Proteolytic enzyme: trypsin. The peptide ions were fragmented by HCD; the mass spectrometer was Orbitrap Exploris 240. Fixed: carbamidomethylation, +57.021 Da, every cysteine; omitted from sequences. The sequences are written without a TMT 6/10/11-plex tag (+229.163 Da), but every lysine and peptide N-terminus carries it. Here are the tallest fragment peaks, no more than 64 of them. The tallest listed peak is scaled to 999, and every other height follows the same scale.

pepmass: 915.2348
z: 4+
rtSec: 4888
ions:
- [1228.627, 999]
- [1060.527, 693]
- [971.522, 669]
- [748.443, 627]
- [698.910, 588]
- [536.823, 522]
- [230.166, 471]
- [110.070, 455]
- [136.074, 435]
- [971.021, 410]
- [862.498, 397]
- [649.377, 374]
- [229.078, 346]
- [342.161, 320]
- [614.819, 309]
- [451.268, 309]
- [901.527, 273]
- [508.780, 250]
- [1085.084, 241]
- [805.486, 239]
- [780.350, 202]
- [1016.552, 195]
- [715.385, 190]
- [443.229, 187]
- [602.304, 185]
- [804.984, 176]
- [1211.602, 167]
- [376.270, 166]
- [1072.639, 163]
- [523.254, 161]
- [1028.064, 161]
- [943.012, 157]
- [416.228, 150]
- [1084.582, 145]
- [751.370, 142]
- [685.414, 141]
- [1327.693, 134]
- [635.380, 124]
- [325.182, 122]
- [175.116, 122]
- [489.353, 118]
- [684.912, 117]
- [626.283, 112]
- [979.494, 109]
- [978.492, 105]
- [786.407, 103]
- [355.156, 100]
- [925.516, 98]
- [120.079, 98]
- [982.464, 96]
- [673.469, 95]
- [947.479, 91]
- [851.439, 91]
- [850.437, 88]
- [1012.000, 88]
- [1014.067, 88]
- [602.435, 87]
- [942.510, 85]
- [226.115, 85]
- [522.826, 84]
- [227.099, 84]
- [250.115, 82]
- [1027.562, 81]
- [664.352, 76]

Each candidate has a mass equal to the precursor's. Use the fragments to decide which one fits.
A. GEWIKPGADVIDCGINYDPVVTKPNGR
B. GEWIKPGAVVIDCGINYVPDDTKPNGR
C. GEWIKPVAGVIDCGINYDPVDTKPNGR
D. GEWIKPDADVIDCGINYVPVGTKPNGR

Select B (GEWIKPGAVVIDCGINYVPDDTKPNGR).

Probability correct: 99%
Identified fragments: immonium Y (136.074), y1 (175.116), internal-PGA (226.115), cleaved tag (230.166), internal-PGAV (325.182), b2 (416.228), y4 (443.229), y6++ (451.268), y7++ (508.780), b5++ (536.823), b3 (602.304), y9++ (614.819), b8++ (649.377), y10++ (664.352), b9++ (698.910), b4 (715.385), b10++ (748.443), internal-PDDTK (786.407), b11++ (804.984), b11++ 13C (805.486), y13-H2O++ (850.437), b12++ (862.498), y6 (901.527), b13++ (942.510), b13++ 13C (943.012), b14++ (971.021), b14++ 13C (971.522), y7 (1016.552), b15++ (1027.562), b15++ 13C (1028.064), b5 (1072.639), b16++ (1084.582), b16++ 13C (1085.084), y9-NH3 (1211.602), y9 (1228.627), y10 (1327.693)
Apparently also in the isolation window: TGEAYVQFEEPEM[+15.9949]ANQALLK, 3+, precursor 914.80. Ions: y1 (376.270), y2 (489.353), y3 (602.435), y4 (673.469), b5 (751.370), b7 (978.492)